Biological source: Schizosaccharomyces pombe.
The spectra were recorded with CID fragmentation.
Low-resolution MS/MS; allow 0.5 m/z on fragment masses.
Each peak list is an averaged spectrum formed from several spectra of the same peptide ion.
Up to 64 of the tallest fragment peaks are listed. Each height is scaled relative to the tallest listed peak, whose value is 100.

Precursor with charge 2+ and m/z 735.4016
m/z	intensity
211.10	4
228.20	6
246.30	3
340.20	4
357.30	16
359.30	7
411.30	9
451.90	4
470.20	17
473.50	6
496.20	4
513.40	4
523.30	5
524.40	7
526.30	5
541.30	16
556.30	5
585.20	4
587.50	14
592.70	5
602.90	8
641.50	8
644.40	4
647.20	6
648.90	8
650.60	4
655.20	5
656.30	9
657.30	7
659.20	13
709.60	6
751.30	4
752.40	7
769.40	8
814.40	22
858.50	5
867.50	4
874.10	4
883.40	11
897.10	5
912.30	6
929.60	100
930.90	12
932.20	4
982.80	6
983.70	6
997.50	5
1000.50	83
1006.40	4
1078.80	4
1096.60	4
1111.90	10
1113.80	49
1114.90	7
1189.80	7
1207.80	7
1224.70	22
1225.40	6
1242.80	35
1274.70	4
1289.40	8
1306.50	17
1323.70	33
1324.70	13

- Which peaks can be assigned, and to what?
  y2 +VK at 246.30 | y3 +L at 359.30 | y4 +N at 473.50 | y5 +N at 587.50 | y7 +LN at 814.40 | y8 +D at 929.60 | y9 +A at 1000.50 | y10 +L at 1113.80 | y11 +E at 1242.80 | b3 +NLE at 357.30 | b4 +L at 470.20 | b5 +A at 541.30 | b6 +D at 656.30 | b7 +L at 769.40 | b8 +N at 883.40 | b9 +N at 997.50 | b11 +NL at 1224.70 | b12 +V at 1323.70 | y10-NH3 at 1096.60 | b2-NH3 at 211.10 | b3-NH3 at 340.20 | b5-H2O at 523.30 | b5-NH3 at 524.40 | b7-H2O at 751.30 | b7-NH3 at 752.40 | b12-NH3 at 1306.50 | a5 at 513.40 | y10 13C at 1114.90 | b12 13C at 1324.70

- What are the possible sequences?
  1) NLELADLNNNLVK | 99%

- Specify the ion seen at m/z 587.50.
  The signal at m/z 587.50 is annotated y5: the last 5 residues (NNLVK), charge 1+.

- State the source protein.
  Probable Rho-type GTPase-activating protein 3 (rga3, O14014), residues 581 to 593.